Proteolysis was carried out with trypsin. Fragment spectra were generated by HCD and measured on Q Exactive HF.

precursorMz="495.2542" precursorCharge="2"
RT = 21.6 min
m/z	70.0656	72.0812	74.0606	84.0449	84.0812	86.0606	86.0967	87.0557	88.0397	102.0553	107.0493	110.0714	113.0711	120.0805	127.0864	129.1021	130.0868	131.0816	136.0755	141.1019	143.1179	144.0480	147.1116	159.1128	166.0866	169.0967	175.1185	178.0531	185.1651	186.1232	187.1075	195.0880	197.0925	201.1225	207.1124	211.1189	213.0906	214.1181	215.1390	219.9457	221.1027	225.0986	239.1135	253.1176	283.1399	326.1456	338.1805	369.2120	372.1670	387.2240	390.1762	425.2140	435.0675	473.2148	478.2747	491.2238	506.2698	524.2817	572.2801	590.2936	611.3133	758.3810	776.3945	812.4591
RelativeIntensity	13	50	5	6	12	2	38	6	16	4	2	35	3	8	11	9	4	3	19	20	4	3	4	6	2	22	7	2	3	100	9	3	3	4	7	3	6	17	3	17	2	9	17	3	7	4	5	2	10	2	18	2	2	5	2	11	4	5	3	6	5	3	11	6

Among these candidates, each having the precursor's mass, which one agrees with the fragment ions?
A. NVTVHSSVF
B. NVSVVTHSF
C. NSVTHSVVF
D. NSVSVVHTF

The answer is B. Counting the matched b and y ions gives 4 for A, 7 for B, 1 for C and 1 for D.

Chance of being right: 99%
Annotation:
186.12,a2
72.08,V immonium
110.07,H immonium
169.10,internal-VS-H2O
390.18,y3
239.11,internal-TH
214.12,b2
776.39,y7
491.22,y4
372.17,y3-H2O
225.10,internal-HS
187.11,internal-VS
120.08,F immonium
283.14,b3-H2O
590.29,y5
87.06,a1
159.11,internal-VS-CO
473.21,y4-H2O
338.18,internal-VTH
74.06,T immonium
326.15,internal-THS
201.12,internal-VT
758.38,y7-H2O
211.12,internal-TH-CO
197.09,b2-NH3
572.28,y5-H2O
253.12,y2
166.09,y1
387.22,internal-SVVT
425.21,internal-VTHS
221.10,internal-TH-H2O